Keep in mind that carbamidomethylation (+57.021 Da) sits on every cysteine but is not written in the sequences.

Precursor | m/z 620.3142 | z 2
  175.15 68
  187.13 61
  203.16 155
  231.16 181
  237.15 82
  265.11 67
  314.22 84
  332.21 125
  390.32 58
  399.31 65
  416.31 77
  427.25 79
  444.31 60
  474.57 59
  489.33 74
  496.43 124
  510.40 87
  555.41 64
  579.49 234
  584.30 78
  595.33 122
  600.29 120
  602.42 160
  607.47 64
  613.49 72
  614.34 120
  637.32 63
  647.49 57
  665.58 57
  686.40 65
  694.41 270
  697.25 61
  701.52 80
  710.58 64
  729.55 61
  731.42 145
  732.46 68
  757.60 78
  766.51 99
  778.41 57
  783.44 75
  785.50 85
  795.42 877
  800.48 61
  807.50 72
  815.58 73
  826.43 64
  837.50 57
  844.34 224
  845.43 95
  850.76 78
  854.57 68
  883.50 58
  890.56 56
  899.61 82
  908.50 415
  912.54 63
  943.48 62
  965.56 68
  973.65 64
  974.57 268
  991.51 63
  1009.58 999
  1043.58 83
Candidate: TETLTDYLQR
Confidence: 99%
Mods: none; Chemical formula: C53H86N14O20; Calculated monoisotopic mass: 1238.6143 Da; Precursor mass error: -0.3 ppm; Share of listed intensity explained: 50%; Bond coverage: 7 of 9; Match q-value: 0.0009; Observed mass: 1238.614 Da; Stretches of unproven order: T1-E2, L8-Q9
Assigned peaks: 175.15 -> y1 | 203.16 -> a2 | 231.16 -> b2 | 314.22 -> b3-H2O | 332.21 -> b3 | 399.31 -> y3-NH3 | 416.31 -> y3 | 427.25 -> b4-H2O | 496.43 -> y8-H2O++ | 579.49 -> y4 | 694.41 -> y5 | 778.41 -> y6-NH3 | 795.42 -> y6 | 890.56 -> y7-H2O | 908.50 -> y7 | 991.51 -> y8-H2O | 1009.58 -> y8

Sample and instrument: Conditions of this sample: run type: fraction series; organism: Candidatus Nanohaloarchaeum antarcticus with Halorubrum lacusprofundi (enrichment co-culture); material: cells (whole cell protein extract); extract: SDS-PAGE gel slice, in-gel trypsin digest; fraction: gel slice below 52 kDa. The proteins were cleaved with trypsin. Instrument for these spectra: Orbitrap Fusion Lumos. Expect fragment mass errors of up to 0.5 m/z.